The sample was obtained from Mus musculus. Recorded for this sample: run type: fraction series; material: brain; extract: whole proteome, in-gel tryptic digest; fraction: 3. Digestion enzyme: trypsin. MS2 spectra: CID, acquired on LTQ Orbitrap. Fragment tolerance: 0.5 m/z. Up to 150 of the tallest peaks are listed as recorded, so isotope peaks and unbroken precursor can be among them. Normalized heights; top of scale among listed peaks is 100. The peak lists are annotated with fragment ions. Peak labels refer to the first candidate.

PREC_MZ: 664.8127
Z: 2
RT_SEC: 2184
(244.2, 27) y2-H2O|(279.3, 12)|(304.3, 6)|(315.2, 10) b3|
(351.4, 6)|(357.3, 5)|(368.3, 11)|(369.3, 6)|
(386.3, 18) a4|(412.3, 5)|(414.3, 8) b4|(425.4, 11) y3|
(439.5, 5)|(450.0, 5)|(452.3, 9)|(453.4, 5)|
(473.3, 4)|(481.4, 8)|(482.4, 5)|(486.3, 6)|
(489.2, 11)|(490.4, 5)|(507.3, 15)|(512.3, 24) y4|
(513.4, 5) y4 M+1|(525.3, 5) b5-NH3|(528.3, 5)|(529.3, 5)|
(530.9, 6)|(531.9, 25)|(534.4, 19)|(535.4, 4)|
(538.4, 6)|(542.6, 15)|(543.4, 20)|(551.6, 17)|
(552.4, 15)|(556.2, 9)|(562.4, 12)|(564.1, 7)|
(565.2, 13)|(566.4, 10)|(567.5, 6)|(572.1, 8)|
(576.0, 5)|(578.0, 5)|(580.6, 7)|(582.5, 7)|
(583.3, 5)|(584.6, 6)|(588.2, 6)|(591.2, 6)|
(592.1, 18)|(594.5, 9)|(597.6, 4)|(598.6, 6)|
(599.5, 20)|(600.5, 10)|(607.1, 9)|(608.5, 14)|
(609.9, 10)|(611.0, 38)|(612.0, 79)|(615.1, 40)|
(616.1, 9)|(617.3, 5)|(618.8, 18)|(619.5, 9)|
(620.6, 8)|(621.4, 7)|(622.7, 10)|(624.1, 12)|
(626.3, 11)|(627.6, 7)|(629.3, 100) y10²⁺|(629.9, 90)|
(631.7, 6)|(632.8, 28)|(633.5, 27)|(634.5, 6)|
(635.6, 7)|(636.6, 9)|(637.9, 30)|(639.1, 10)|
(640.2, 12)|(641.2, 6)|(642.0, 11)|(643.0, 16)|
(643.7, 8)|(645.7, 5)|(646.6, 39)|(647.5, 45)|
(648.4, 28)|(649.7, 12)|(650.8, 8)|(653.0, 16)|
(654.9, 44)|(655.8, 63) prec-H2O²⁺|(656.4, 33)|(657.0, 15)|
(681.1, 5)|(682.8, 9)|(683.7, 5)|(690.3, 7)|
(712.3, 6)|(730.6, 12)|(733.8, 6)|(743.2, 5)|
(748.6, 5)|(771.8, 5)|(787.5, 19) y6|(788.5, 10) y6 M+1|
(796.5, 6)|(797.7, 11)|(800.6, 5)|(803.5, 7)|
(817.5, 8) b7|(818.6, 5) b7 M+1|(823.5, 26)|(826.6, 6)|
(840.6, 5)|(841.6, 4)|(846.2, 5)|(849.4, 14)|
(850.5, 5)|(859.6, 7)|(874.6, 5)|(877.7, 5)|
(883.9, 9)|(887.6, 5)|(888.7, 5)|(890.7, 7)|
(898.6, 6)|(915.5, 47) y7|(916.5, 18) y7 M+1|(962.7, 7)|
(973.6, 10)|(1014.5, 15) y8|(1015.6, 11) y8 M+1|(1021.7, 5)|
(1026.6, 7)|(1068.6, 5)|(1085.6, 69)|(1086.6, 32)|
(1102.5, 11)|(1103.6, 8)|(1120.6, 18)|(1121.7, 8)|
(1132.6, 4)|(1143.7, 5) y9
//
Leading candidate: ANEVQQFSYSR (0.98)
Modified residues: none
Precursor mass error: -3.6 ppm
Cleavages seen: 7 of 10
Neutral mass: 1327.611 Da
Residues the ladder does not order: Q6-F7, Y9-R11